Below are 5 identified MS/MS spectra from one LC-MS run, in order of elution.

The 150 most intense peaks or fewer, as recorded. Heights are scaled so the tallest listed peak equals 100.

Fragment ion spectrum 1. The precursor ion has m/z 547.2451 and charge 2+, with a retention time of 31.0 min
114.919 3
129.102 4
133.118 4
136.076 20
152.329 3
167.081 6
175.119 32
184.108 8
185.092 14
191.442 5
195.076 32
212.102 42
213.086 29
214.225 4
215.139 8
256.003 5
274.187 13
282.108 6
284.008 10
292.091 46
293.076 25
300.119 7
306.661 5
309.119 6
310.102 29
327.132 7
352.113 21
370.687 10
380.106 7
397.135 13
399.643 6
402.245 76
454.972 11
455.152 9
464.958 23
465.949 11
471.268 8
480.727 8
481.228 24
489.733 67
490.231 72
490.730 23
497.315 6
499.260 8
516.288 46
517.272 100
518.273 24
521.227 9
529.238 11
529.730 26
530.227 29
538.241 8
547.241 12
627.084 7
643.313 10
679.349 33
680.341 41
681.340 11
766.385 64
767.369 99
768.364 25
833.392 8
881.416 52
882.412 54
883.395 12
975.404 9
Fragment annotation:
| m/z | ion |
|---|---|
| 136.076 | Imm-Y |
| 175.119 | y1 |
| 185.092 | a2 |
| 195.076 | b2-H2O |
| 213.086 | b2 |
| 274.187 | y2 |
| 300.119 | a3 |
| 310.102 | b3-H2O |
| 397.135 | b4-H2O |
| 402.245 | y4 |
| 480.727 | y9-H2O²⁺ |
| 481.228 | y9-NH3²⁺ |
| 489.733 | y9²⁺ |
| 490.231 | y9²⁺ iso1 |
| 490.730 | y9²⁺ iso2 |
| 499.260 | y5-NH3 |
| 516.288 | y5 |
| 538.241 | precursor-H2O²⁺ |
| 679.349 | y6 |
| 766.385 | y7 |
| 881.416 | y8 |
| 882.412 | y8 iso1 |
Call: N[+0.9840]PDSYNGAVR
Probability correct: 85%

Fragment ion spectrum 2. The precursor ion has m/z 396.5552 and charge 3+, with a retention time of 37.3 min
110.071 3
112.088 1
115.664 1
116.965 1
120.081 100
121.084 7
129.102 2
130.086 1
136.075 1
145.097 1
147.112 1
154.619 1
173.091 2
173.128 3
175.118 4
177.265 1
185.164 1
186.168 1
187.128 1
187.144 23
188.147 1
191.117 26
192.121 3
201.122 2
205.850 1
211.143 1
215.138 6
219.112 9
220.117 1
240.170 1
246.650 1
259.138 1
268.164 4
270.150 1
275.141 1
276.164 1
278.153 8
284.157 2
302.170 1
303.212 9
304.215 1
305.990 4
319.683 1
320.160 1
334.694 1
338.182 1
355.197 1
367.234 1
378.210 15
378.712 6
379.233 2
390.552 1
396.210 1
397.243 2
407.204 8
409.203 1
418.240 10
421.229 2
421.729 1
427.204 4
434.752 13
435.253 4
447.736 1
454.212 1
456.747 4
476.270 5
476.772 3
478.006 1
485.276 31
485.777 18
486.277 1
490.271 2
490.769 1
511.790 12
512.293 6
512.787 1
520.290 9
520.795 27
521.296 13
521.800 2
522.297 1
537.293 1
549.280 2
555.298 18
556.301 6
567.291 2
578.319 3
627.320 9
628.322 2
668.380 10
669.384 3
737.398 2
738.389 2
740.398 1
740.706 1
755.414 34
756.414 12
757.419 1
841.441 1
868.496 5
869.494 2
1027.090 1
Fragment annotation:
| m/z | ion |
|---|---|
| 110.071 | Imm-H |
| 120.081 | Imm-F |
| 121.084 | Imm-F iso1 |
| 129.102 | y1-H2O |
| 130.086 | y1-NH3 |
| 145.097 | int(AT-CO) |
| 147.112 | y1 |
| 173.091 | int(AT) |
| 173.128 | int(LS-CO) |
| 187.144 | int(TL-CO) |
| 188.147 | int(TL-CO) iso1 |
| 191.117 | a2 |
| 192.121 | a2 iso1 |
| 201.122 | int(LS) |
| 215.138 | int(TL) |
| 219.112 | b2 |
| 220.117 | b2 iso1 |
| 278.153 | y4²⁺ |
| 284.157 | int(TLS-H2O) |
| 302.170 | int(TLS) |
| 303.212 | y2 |
| 304.215 | y2 iso1 |
| 320.160 | b3 |
| 334.694 | y5²⁺ |
| 338.182 | int(SLH) |
| 378.210 | y6²⁺ |
| 378.712 | y6²⁺ iso1 |
| 390.552 | precursor-H2O³⁺ |
| 418.240 | y3 |
| 434.752 | y7²⁺ |
| 435.253 | y7²⁺ iso1 |
| 476.270 | y8-H2O²⁺ |
| 476.772 | y8-H2O²⁺ iso1 |
| 485.276 | y8²⁺ |
| 485.777 | y8²⁺ iso1 |
| 486.277 | y8²⁺ iso2 |
| 511.790 | y9-H2O²⁺ |
| 512.293 | y9-H2O²⁺ iso1 |
| 520.795 | y9²⁺ |
| 521.296 | y9²⁺ iso1 |
| 521.800 | y9²⁺ iso2 |
| 522.297 | y9²⁺ iso3 |
| 555.298 | y4 |
| 556.301 | y4 iso1 |
| 668.380 | y5 |
| 669.384 | y5 iso1 |
| 737.398 | y6-H2O |
| 738.389 | y6-NH3 |
| 755.414 | y6 |
| 756.414 | y6 iso1 |
| 757.419 | y6 iso2 |
| 868.496 | y7 |
| 869.494 | y7 iso1 |
Call: FATLSLHDRK
Probability correct: 99%

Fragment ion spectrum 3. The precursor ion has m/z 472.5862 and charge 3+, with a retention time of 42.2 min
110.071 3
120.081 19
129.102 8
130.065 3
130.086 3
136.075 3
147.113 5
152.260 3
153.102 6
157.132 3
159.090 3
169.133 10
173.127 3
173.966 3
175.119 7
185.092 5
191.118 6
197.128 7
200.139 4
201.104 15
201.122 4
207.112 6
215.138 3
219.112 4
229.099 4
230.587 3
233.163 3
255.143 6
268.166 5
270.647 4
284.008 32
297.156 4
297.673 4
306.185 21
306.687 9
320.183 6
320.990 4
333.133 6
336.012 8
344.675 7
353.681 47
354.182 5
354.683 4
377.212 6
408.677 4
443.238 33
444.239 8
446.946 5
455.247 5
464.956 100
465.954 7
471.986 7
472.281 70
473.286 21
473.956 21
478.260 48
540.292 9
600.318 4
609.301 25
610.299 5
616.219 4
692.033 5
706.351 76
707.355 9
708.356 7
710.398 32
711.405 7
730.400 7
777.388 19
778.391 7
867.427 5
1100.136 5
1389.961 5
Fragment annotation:
| m/z | ion |
|---|---|
| 159.090 | Imm-W |
| 169.133 | int(PV-CO) |
| 175.119 | y1 |
| 197.128 | int(PV) |
| 201.104 | int(PM-CO) |
| 229.099 | int(PM) |
| 268.166 | int(PVA) |
| 270.647 | b4²⁺ |
| 320.183 | b5²⁺ |
| 344.675 | y6-H2O²⁺ |
| 353.681 | y6²⁺ |
| 354.182 | y6²⁺ iso1 |
| 354.683 | y6²⁺ iso2 |
| 377.212 | y3 |
| 443.238 | b3 |
| 444.239 | b3 iso1 |
| 478.260 | y4 |
| 540.292 | b4 |
| 609.301 | y5 |
| 610.299 | y5 iso1 |
| 706.351 | y6 |
| 707.355 | y6 iso1 |
| 708.356 | y6 iso2 |
| 710.398 | b6 |
| 711.405 | b6 iso1 |
| 777.388 | y7 |
| 778.391 | y7 iso1 |
Call: KWQPVAPMTTTR
Probability correct: 99%

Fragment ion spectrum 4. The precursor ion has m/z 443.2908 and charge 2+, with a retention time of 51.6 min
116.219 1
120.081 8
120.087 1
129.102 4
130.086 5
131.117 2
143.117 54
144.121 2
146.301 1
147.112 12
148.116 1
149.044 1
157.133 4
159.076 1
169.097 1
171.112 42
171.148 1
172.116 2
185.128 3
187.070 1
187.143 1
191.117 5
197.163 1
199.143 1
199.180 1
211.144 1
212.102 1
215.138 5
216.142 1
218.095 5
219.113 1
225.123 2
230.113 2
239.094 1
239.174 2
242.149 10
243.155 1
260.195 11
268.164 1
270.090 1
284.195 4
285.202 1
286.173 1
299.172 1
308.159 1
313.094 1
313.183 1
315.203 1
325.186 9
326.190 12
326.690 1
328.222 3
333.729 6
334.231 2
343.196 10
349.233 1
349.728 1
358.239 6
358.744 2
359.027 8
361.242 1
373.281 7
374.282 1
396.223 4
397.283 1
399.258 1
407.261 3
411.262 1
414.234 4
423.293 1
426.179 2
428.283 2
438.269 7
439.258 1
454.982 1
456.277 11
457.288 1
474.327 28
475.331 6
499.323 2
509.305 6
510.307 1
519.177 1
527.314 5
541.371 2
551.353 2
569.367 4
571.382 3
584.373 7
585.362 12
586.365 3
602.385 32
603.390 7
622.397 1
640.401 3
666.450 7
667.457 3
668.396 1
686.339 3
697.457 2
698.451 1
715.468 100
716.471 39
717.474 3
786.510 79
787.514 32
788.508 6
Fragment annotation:
| m/z | ion |
|---|---|
| 129.102 | y1-H2O |
| 130.086 | y1-NH3 |
| 143.117 | a2 |
| 144.121 | a2 iso1 |
| 147.112 | y1 |
| 148.116 | y1 iso1 |
| 157.133 | int(AL-CO) |
| 171.112 | b2 |
| 172.116 | b2 iso1 |
| 185.128 | int(AL) |
| 187.143 | int(TL-CO) |
| 212.102 | int(QT-H2O) |
| 215.138 | int(TL) |
| 216.142 | int(TL) iso1 |
| 230.113 | int(QT) |
| 242.149 | int(LQ) |
| 243.155 | int(LQ) iso1 |
| 260.195 | y2 |
| 284.195 | b3 |
| 313.183 | int(ALQ) |
| 325.186 | int(LQT-H2O) |
| 328.222 | int(TLL) |
| 343.196 | int(LQT) |
| 349.233 | y6-H2O²⁺ |
| 349.728 | y6-NH3²⁺ |
| 358.239 | y6²⁺ |
| 358.744 | y6²⁺ iso1 |
| 373.281 | y3 |
| 374.282 | y3 iso1 |
| 414.234 | int(ALQT) |
| 456.277 | int(LQTL) |
| 474.327 | y4 |
| 475.331 | y4 iso1 |
| 584.373 | y5-H2O |
| 585.362 | y5-NH3 |
| 586.365 | y5-NH3 iso1 |
| 602.385 | y5 |
| 603.390 | y5 iso1 |
| 697.457 | y6-H2O |
| 715.468 | y6 |
| 716.471 | y6 iso1 |
| 717.474 | y6 iso2 |
| 786.510 | y7 |
| 787.514 | y7 iso1 |
Call: VALQTLLK
Probability correct: 99%

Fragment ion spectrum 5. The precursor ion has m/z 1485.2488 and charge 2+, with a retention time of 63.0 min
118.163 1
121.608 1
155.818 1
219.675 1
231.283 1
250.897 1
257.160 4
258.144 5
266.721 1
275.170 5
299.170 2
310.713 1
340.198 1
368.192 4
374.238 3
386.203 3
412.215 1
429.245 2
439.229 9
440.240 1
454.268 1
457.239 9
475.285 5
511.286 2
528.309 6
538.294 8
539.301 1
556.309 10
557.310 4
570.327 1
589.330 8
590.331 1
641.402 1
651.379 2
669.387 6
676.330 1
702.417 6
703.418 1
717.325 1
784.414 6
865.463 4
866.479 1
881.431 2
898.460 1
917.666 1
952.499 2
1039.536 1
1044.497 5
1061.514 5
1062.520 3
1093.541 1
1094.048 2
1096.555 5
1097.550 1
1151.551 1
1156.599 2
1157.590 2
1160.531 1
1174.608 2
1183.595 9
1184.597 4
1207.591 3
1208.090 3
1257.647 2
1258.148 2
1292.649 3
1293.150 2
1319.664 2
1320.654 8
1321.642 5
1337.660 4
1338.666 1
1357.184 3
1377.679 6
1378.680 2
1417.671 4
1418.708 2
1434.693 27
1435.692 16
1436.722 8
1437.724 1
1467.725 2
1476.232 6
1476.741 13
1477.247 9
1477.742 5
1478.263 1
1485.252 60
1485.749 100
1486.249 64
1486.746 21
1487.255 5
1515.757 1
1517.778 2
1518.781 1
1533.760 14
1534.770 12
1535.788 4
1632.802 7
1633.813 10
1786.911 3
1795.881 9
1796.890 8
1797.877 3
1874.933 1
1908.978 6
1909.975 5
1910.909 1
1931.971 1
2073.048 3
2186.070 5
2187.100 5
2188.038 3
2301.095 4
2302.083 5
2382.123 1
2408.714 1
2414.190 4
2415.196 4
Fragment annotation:
| m/z | ion |
|---|---|
| 257.160 | y2-H2O |
| 258.144 | b3 |
| 275.170 | y2 |
| 299.170 | int(VGAA) |
| 368.192 | b5-H2O |
| 374.238 | y3 |
| 386.203 | b5 |
| 429.245 | a6 |
| 439.229 | b6-H2O |
| 457.239 | b6 |
| 475.285 | y4 |
| 528.309 | a7 |
| 538.294 | b7-H2O |
| 539.301 | b7-H2O iso1 |
| 556.309 | b7 |
| 557.310 | b7 iso1 |
| 589.330 | y5 |
| 590.331 | y5 iso1 |
| 651.379 | b8-H2O |
| 669.387 | b8 |
| 702.417 | y6 |
| 703.418 | y6 iso1 |
| 784.414 | b9 |
| 865.463 | y7 |
| 881.431 | b10-NH3 |
| 898.460 | b10 |
| 952.499 | y8 |
| 1039.536 | y9 |
| 1044.497 | b11-NH3 |
| 1061.514 | b11 |
| 1062.520 | b11 iso1 |
| 1093.541 | y20²⁺ |
| 1094.048 | y20²⁺ iso1 |
| 1096.555 | y10 |
| 1097.550 | y10 iso1 |
| 1156.599 | b12-H2O |
| 1157.590 | b12-NH3 |
| 1174.608 | b12 |
| 1183.595 | y11 |
| 1184.597 | y11 iso1 |
| 1207.591 | y22²⁺ |
| 1208.090 | y22²⁺ iso1 |
| 1292.649 | y24²⁺ |
| 1293.150 | y24²⁺ iso1 |
| 1319.664 | b13-H2O |
| 1320.654 | y12 |
| 1337.660 | b13 |
| 1338.666 | b13 iso1 |
| 1377.679 | y13 |
| 1378.680 | y13 iso1 |
| 1417.671 | y14-NH3 |
| 1418.708 | b14-H2O |
| 1434.693 | y14 |
| 1435.692 | y14 iso1 |
| 1436.722 | b14 |
| 1437.724 | b14 iso1 |
| 1476.232 | precursor-H2O²⁺ |
| 1476.741 | precursor-NH3²⁺ |
| 1477.247 | precursor-NH3²⁺ iso1 |
| 1477.742 | precursor-NH3²⁺ iso2 |
| 1485.252 | precursor²⁺ |
| 1485.749 | precursor²⁺ iso1 |
| 1486.249 | precursor²⁺ iso2 |
| 1486.746 | precursor²⁺ iso3 |
| 1515.757 | y15-H2O |
| 1517.778 | b15-H2O |
| 1518.781 | b15-H2O iso1 |
| 1533.760 | y15 |
| 1534.770 | y15 iso1 |
| 1632.802 | y16 |
| 1633.813 | y16 iso1 |
| 1786.911 | b18 |
| 1795.881 | y17 |
| 1796.890 | y17 iso1 |
| 1908.978 | y18 |
| 1909.975 | y18 iso1 |
| 2186.070 | y20 |
| 2301.095 | y21 |
| 2302.083 | y21 iso1 |
| 2414.190 | y22 |
| 2415.196 | y22 iso1 |
Call: TGVGAAVIDNYLYVVGGHSGSSYLNTVQK
Probability correct: 99%

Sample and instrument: The sample under study is from Homo sapiens. Protein cleavage by trypsin. Fragmentation was done with HCD.